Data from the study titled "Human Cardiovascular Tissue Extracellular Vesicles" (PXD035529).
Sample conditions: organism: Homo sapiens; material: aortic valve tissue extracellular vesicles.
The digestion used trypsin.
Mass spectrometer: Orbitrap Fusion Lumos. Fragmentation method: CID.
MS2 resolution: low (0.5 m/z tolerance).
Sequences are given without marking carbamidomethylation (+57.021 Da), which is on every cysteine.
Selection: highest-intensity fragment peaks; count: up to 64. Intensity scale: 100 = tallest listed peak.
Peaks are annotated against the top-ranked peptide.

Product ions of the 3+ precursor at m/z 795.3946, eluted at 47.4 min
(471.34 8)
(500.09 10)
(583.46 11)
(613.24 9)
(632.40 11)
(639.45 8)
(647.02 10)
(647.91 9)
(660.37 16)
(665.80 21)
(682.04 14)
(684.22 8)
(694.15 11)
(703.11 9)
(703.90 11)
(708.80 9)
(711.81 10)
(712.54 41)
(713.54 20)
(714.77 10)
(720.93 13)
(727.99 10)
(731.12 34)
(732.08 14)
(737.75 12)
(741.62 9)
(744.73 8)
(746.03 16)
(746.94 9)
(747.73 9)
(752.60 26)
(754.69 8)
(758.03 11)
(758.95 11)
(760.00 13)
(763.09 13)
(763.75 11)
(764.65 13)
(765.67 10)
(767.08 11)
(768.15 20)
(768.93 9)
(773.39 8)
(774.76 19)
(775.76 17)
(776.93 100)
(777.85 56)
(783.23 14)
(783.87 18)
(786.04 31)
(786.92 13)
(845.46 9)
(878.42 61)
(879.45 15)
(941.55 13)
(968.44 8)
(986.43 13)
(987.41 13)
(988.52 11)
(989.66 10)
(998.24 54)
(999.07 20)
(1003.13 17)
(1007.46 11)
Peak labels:
998.24 y(19)(2+) or y(10)
731.12 y(7)
732.08 y(7) M+1
720.93 y(14)(2+)
941.55 y(9) or b(17)(2+)
632.40 y(6)
471.34 y(9)(2+)
Top candidate: EMEPNDDIKEANGPIVEGVTVK (confidence 90%)
Modifications: none
Calculated monoisotopic mass: 2383.1577 Da
Precursor mass error: +1.8 ppm
Explained intensity: 14%
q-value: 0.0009
Neutral mass: 2383.162 Da
Order not fixed by the main ion series: E1-I8, K9-G13, P14-I15, E17-K22